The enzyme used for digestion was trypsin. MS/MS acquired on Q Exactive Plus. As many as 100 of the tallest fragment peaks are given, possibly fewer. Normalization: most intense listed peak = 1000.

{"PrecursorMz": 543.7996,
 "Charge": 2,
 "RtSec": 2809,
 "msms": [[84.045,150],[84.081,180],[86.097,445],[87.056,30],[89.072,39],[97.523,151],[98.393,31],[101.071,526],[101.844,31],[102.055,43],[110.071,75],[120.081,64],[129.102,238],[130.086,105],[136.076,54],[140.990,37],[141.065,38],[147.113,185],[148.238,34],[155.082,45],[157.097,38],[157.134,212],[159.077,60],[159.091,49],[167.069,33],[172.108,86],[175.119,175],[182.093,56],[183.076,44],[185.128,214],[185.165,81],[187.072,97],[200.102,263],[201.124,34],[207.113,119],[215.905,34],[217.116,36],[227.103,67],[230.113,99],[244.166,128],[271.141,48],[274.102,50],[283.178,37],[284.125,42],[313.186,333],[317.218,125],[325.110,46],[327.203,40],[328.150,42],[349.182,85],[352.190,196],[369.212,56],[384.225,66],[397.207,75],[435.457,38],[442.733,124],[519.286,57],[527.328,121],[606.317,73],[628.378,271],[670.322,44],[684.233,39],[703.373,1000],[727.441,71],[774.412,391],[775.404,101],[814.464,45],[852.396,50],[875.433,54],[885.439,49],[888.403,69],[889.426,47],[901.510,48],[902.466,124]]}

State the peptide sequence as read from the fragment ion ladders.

A precursor at m/z 543.7996 with charge 2+ means a neutral mass of 1085.585 Da.

y-ion series, C-terminus onward, starting at 19.018 (water plus a proton):
y1 175.119: +156.101 = R
y3 349.182: +174.063 = a gap (could be A + C, or S + S, in either order)
y5 519.286: +170.104 = a gap (could be A + V, or G + L/I, in either order)
y6 606.317: +87.031 = S
y7 703.373: +97.056 = P
y8 774.412: +71.039 = A
y9 902.466: +128.054 = Q
The last y ion falls 184.13 short of MH+, which corresponds to a gap (could be A + L/I, in either order)

b ladder, read from the N-terminal end, beginning with a proton (1.007):
b2 185.128: +184.121 = a gap (could be A + L/I, in either order)
b3 313.186: +128.058 = Q
b4 384.225: +71.039 = A

Sequence with mass gaps: <184.121>QAPS<170.104><174.063>R.

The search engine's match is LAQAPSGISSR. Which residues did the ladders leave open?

184.121 Da is LA, whose residues add up to 184.121.
170.104 Da is GI, whose residues add up to 170.106.
174.063 Da is SS, whose residues add up to 174.064.
Total: 1085.583 Da calculated, 1085.585 Da from the precursor.

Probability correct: 0.99
Peak labels:
84.045 → Imm-Q-NH3
86.097 → Imm-L/I
101.071 → Imm-Q
157.134 → a2
172.108 → AQ-CO internal
175.119 → y1
185.128 → b2
200.102 → AQ internal
201.124 → IS internal
271.141 → AQA internal
313.186 → b3
349.182 → y3
352.190 → y7^2
384.225 → b4
442.733 → y9-H2O^2
519.286 → y5
606.317 → y6
703.373 → y7
774.412 → y8
885.439 → y9-NH3
902.466 → y9